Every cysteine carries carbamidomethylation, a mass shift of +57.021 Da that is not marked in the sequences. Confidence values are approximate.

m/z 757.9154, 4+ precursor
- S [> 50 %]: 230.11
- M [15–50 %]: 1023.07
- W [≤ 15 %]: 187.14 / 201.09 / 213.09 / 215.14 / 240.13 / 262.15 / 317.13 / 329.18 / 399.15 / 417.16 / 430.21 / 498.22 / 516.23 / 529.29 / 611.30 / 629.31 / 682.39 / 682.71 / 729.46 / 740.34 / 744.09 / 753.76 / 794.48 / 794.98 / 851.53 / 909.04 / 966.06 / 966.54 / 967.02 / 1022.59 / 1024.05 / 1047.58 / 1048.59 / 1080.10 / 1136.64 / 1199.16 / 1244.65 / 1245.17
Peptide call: ESAEVIEKPPIYVLPEHILLGCVIVPN (highly likely)
Formula: C140H226N32O40S | Calculated mass: 3027.6355 Da | Explained intensity: 50% | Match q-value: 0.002 | Protein: WAP domain-containing protein (M3Z1Q0) | Position in protein: 9-35 | Measured neutral mass: 3027.632 Da | Cleavage: one end was not made by the enzyme | Order not fixed by the main ion series: E1-E4, E7-I24, P26-N27
Ion assignments:
ion	m/z
internal AE	201.09
y2-NH3	213.09
y2	230.11
internal GCV	317.13
y3	329.18
b4-H2O	399.15
b4	417.16
internal LGCV	430.21
b5-H2O	498.22
b5	516.23
b6-H2O	611.30
b6	629.31
b7-H2O	740.34
y17-NH3++	966.54

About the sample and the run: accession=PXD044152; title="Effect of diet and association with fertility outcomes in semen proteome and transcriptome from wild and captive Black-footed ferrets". The sample was taken from Mustela nigripes. Conditions of this sample: material: semen (pooled by diet group); method: C18 nanoLC 60 min, Orbitrap Exploris 480, data-dependent acquisition. Enzyme used for proteolysis: trypsin.